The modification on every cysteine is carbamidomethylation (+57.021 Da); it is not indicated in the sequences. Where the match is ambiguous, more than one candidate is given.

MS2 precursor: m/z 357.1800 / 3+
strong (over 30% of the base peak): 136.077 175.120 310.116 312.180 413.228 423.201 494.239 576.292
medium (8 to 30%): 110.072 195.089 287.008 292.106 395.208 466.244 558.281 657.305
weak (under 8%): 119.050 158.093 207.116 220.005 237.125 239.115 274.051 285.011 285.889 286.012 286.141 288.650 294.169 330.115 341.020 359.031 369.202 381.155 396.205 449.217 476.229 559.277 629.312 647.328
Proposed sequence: HGDLAYTHR (99%)
PTMs: none | Chemical formula: C46H68N16O14 | Calculated monoisotopic mass: 1068.5101 Da | Precursor error: +7.5 ppm | Bonds covered: 7 of 8 | Protein match: Sorting nexin-15 (SNX15, Q9NRS6)
Peak assignments: {"136.077": "Imm-Y", "413.228": "y3", "494.239": "b5", "423.201": "b4", "576.292": "y4", "175.120": "y1", "312.180": "y2", "310.116": "b3", "110.072": "Imm-H", "395.208": "a4", "466.244": "a5", "292.106": "b3-H2O", "558.281": "y4-H2O", "657.305": "b6", "195.089": "b2", "476.229": "b5-H2O", "396.205": "y3-NH3", "288.650": "y4++", "647.328": "y5", "207.116": "y3++", "294.169": "y2-H2O", "629.312": "a6", "239.115": "int. TH", "286.141": "int. GDL", "158.093": "y1-NH3"}

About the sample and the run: Taxonomy: Homo sapiens. Fragmentation mode: HCD.